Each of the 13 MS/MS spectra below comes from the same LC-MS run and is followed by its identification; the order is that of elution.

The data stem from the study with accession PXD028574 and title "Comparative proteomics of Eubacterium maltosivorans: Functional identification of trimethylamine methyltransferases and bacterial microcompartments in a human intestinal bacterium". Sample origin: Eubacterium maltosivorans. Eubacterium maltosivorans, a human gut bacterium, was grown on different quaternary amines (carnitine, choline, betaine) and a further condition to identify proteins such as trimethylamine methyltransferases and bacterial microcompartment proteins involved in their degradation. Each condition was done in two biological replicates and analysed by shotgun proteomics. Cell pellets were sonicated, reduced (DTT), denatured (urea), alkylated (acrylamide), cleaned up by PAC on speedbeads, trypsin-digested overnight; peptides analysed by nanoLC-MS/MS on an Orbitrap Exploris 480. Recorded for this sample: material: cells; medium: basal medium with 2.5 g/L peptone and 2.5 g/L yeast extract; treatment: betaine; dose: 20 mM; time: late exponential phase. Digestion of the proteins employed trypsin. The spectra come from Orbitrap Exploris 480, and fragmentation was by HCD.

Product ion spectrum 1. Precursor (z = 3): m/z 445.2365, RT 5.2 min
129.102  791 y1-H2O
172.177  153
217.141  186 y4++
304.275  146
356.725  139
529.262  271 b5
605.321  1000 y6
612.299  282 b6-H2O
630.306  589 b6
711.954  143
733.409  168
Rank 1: DGDKITVGDGKTK
Certainty: 90%
Lower-ranked matches: n/a
Explained intensity: 81%

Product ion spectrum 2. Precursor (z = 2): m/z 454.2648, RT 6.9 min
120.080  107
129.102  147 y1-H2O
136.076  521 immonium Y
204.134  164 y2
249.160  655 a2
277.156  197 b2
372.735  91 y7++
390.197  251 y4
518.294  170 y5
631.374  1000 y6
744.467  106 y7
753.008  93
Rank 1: YILKGEGK
Certainty: 99%
Lower-ranked matches: n/a
Explained intensity: 94%

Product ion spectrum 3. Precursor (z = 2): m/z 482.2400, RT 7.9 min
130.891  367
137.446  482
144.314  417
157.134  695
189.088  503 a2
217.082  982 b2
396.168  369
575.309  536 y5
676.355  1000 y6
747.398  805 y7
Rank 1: TDATSLEAR
Certainty: 90%
Lower-ranked matches: n/a
Explained intensity: 62%

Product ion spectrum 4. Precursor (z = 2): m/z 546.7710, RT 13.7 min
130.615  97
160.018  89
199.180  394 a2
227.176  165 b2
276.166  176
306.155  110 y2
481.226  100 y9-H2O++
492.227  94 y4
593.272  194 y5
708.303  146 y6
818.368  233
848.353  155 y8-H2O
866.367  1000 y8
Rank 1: LLGTDTGEMR
Certainty: 99%
Lower-ranked matches: n/a
Explained intensity: 80%

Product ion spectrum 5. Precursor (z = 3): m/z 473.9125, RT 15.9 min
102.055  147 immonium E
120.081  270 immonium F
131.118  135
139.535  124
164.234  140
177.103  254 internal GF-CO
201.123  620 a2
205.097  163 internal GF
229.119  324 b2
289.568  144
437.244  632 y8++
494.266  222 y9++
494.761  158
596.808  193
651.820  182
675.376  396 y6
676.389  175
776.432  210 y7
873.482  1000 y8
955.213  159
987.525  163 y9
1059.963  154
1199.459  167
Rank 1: VEGFNPTGSIKDR
Certainty: 90%
Lower-ranked matches: n/a
Explained intensity: 72%

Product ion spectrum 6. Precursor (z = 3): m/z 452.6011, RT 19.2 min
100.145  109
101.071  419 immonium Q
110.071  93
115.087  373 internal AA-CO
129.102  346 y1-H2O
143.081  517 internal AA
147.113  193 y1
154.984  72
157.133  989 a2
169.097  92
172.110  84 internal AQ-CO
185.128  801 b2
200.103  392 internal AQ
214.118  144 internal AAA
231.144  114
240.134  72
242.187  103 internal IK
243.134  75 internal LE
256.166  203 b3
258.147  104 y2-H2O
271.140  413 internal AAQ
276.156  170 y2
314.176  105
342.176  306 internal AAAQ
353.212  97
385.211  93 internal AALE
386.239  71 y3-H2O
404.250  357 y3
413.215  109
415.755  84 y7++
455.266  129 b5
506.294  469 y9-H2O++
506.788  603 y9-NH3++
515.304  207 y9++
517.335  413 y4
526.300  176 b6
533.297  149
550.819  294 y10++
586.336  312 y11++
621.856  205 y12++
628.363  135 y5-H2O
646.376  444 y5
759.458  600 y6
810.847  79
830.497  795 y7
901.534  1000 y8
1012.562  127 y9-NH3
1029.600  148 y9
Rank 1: LAAAQAALEIKEK
Certainty: 99%
Lower-ranked matches: n/a
Explained intensity: 92%

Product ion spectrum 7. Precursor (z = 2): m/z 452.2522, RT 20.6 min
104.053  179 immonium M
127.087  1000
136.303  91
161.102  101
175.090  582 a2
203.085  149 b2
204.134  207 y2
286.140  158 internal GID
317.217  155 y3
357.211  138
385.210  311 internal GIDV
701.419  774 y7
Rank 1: AMGIDVIGK
Certainty: 90%
Lower-ranked matches: n/a
Explained intensity: 65%

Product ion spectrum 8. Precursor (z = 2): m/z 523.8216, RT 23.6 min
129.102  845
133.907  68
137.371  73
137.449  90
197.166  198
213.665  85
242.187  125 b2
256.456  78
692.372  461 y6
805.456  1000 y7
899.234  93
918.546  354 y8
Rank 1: KIIGAEFIR
Certainty: 90%
Lower-ranked matches: n/a
Explained intensity: 56%

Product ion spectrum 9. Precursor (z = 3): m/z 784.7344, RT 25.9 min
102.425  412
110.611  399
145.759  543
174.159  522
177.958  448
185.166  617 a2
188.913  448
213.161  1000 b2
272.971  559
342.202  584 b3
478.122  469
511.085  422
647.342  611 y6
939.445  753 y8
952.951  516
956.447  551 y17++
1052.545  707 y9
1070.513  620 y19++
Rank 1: VLEVNGDKAM[Oxidation]VQLYESSQGLR
Certainty: 90%
Lower-ranked matches: n/a
Explained intensity: 53%

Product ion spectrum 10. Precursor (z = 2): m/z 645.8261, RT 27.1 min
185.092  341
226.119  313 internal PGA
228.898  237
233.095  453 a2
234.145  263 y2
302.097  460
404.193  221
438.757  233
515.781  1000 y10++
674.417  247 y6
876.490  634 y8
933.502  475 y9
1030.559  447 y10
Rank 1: EMPGAMIVIDSK
Certainty: 90%
Lower-ranked matches: n/a
Explained intensity: 72%

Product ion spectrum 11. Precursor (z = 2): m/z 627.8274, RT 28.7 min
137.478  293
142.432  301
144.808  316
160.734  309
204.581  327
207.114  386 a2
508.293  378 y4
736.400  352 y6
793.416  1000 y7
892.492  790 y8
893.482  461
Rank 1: AYQVGDIVSFR
Certainty: 90%
Lower-ranked matches: n/a
Explained intensity: 59%

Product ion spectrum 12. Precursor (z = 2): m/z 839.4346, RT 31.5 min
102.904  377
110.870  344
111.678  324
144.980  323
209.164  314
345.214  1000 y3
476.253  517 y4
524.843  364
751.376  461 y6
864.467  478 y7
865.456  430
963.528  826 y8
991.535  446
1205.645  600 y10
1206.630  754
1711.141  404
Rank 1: GSGSAINQVLFQMPTK
Certainty: 90%
Lower-ranked matches: n/a
Explained intensity: 49%

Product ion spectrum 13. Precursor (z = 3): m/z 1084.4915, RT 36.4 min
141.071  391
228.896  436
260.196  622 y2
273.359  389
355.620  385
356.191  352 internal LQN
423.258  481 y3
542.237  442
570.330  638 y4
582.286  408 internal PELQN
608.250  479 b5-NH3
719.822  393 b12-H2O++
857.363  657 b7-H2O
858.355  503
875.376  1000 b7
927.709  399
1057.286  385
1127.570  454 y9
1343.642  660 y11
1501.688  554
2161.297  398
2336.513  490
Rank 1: QHMLDSYPELQNMYSATDDNTQVFYLK
Certainty: 90%
Lower-ranked matches: n/a
Explained intensity: 56%